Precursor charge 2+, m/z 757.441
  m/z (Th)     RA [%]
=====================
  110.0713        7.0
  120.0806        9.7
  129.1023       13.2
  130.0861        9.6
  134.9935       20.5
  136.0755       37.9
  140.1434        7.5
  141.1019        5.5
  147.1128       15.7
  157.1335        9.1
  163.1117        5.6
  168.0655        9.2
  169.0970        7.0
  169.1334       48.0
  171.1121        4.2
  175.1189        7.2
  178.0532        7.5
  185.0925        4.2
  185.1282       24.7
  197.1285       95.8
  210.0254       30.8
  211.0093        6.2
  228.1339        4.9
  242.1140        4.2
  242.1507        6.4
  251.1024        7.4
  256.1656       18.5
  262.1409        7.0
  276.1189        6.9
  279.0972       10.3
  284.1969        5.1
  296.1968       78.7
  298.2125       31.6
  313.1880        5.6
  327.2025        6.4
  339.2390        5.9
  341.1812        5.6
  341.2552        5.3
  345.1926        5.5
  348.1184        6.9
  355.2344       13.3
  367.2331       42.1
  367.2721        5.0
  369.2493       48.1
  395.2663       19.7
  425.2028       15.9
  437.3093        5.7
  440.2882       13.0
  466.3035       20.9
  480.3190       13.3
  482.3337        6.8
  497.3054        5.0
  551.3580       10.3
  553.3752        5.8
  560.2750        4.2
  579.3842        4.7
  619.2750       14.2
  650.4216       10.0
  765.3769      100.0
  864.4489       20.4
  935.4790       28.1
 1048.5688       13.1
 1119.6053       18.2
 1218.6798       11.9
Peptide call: VPVVAIAVPGSVYDK
Probability: 90%
PTMs: none | Formula: C71H116N16O20 | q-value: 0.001 | Species: Synechococcus elongatus | Residues the ladder does not order: V1-P2, P9-V12
What each peak is:
y1: 147.11
y2: 262.14
y3: 425.20
y7: 765.38
y8: 864.45
y9: 935.48
y10: 1048.57
y11: 1119.61
y12: 1218.68
b2: 197.13
b3: 296.20
b4: 395.27
b5: 466.30
b6: 579.38
b7: 650.42
y1-H2O: 129.10
y1-NH3: 130.09
a2: 169.13
a4: 367.27
int(AI-CO): 157.13
int(VA): 171.11
int(AI): 185.13
int(PGS): 242.11
int(YD-CO): 251.10
int(AIA): 256.17
int(YD): 279.10
int(VAI): 284.20
int(VPGS): 341.18
int(VAIA): 355.23
int(PVVA): 367.23
int(PVVAI): 480.32
int(PVVAIA): 551.36
int(PGSVYD): 619.28
immonium Y: 136.08

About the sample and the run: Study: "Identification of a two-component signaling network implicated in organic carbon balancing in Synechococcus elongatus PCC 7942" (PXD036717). The analysed material came from Synechococcus elongatus PCC 7942 = FACHB-805. Conditions of this sample: strain: PCC 7942; material: cells; genotype: sucrose export strain (CscB-SPS); extract: streptavidin-enriched biotinylated proteins; comparison: CikB-APEX2 bait versus parent strain without fusion. The proteins had been digested by trypsin. Instrument of acquisition: Q Exactive. Fragments with a clear isotope pattern were recalculated as singly charged ions.